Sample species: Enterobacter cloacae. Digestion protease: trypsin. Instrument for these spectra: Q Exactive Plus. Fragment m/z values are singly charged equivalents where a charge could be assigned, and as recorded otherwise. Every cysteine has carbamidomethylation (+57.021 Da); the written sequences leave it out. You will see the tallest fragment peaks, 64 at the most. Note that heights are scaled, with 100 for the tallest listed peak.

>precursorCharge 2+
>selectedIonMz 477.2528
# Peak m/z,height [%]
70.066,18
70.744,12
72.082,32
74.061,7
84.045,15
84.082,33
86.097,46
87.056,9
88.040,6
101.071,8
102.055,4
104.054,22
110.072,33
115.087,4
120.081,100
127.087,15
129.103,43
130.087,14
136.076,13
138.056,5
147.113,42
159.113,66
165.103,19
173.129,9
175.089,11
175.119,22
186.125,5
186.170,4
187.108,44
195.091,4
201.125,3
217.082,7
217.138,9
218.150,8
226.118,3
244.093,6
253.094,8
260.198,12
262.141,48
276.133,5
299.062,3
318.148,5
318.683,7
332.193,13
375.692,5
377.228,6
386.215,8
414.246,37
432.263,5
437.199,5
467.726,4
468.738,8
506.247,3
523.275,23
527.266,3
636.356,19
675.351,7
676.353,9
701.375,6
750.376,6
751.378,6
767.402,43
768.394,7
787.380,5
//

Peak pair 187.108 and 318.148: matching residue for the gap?
The spacing of 131.040 matches methionine (M), whose residue mass is 131.040.

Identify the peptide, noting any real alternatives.
SVMLHRPN
Probability: 0.90

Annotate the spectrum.
ion	m/z
imm(P)	70.066
imm(V)	72.082
imm(L/I)	86.097
imm(N)	87.056
imm(M)	104.054
imm(H)	110.072
a2	159.113
b2	187.108
y4^2	262.141
b3	318.148
y5^2	318.683
y6-17^2	375.692
y3	386.215
p-17^2	468.738
y4-17	506.247
y4	523.275
y5	636.356
y6-17	750.376
y6	767.402

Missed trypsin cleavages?
Zero missed sites.